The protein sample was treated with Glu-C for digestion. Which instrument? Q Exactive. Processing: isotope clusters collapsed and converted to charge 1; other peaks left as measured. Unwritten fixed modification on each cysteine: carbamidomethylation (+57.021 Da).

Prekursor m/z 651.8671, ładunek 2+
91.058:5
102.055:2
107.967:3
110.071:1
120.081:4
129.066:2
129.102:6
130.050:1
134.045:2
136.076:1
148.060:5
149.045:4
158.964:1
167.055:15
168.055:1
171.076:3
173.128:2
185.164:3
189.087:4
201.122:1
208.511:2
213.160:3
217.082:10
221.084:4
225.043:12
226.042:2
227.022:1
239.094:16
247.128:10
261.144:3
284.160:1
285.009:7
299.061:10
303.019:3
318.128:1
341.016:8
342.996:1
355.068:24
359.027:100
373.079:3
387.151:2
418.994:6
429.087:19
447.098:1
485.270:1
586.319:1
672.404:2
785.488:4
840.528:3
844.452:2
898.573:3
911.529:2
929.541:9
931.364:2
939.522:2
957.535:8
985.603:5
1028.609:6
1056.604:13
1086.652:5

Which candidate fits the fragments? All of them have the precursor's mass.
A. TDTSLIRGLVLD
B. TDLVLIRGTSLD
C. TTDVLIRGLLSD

The answer is TDTSLIRGLVLD, option A. The number of matched b and y ions is 12 for A, 5 for B and 3 for C.

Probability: 99%
Explained peaks: 134.05 [y1]; 189.09 [a2]; 217.08 [b2]; 247.13 [y2]; 318.13 [b3]; 387.15 [b4-H2O]; 672.40 [y6]; 785.49 [y7]; 844.45 [b8]; 898.57 [y8]; 929.54 [a9]; 939.52 [b9-H2O]; 957.54 [b9]; 985.60 [y9]; 1028.61 [a10]; 1056.60 [b10]; 1086.65 [y10]